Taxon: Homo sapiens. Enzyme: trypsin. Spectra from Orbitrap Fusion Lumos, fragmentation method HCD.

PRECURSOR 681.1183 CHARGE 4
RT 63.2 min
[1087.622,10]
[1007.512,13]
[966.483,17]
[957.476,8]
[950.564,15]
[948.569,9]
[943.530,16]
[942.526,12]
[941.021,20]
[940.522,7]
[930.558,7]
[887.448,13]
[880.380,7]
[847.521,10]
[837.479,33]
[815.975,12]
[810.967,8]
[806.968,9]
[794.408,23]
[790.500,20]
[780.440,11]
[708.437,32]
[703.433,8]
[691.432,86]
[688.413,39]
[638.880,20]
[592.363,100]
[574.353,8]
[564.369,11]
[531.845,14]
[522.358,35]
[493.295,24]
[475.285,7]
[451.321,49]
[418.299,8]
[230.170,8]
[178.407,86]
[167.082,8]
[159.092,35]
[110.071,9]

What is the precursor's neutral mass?
Using (m/z − 1.00728) × 4, the mass is 2720.444 Da.

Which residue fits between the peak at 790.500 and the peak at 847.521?
Delta = 57.021; match: glycine (G) (residue mass 57.021).

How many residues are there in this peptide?
Its length is 18 residues.

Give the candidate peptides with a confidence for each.
(tmtpro)-TSVVVGTWNQEEHIEWAK(tmtpro)
Chance of being right: 0.99
Also possible: n/a

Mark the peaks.
Imm-H: 110.071
Imm-W: 159.092
y1: 451.321
b2-H2O: 475.285
b2: 493.295
y2: 522.358
a3: 564.369
b3-H2O: 574.353
b3: 592.363
b4: 691.432
y3: 708.437
b5: 790.500
y10^2: 794.408
y4: 837.479
b6: 847.521
y11^2: 887.448
b7-H2O: 930.558
b7: 948.569
y5: 950.564
y13-H2O^2: 957.476
y13^2: 966.483
b15^2: 1007.512
y6: 1087.622

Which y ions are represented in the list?
y1, y2, y3, y4, y5, y6, y10, y11 and y13.